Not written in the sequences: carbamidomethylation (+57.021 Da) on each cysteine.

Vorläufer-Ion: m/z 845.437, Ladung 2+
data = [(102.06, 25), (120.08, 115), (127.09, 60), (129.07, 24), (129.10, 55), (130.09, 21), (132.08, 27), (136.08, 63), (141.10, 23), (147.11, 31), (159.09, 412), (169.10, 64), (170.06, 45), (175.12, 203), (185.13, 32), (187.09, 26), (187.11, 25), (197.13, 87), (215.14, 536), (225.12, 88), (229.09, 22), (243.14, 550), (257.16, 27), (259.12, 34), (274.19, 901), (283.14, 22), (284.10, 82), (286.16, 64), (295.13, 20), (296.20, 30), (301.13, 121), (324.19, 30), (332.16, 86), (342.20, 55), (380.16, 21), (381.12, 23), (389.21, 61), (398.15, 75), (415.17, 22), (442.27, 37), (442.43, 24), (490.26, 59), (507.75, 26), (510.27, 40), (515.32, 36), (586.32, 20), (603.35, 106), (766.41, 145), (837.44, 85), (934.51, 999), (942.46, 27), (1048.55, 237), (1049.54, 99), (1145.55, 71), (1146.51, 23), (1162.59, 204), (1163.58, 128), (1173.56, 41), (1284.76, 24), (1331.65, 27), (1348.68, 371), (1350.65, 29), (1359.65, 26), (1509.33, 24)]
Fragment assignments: y1 +R (175.12) | y2 +V (274.19) | y3 +D (389.21) | y4 +T (490.26) | y5 +L (603.35) | y6 +Y (766.41) | y7 +A (837.44) | y8 +P (934.51) | y9 +N (1048.55) | y10 +N (1162.59) | y11 +W (1348.68) | b2 +EL (243.14) | b3 +V (342.20) | y2-NH3 (257.16) | y5-NH3 (586.32) | y10-NH3 (1145.55) | y11-NH3 (1331.65) | b2-H2O (225.12) | b3-H2O (324.19) | b4-H2O (510.27) | a1 (102.06) | a2 (215.14) | internal PA-CO (141.10) | internal PA (169.10) | internal NN (229.09) | internal NPA (283.14) | internal VW (286.16) | internal WN (301.13) | internal PAY (332.16) | immonium Y (136.08) | immonium W (159.09)
Sequence: ELVWNNPAYLTDVR - 99%
Mods: none
Formula: C77H116N20O23
Calculated monoisotopic mass: 1688.8522 Da
Explained intensity: 80%
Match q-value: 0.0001
Protein: Flagellar filament outer layer protein (HMPREF9195_02104, A0AA87TE87)
Neutral mass: 1688.859 Da
Order not fixed by the main ion series: E1-L2

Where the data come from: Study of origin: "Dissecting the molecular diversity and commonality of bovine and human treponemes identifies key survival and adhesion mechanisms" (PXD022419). Experimental condition: organism: Treponema sp. T19; material: cell pellet. Cleavage enzyme: trypsin. Note that the instrument was Q Exactive.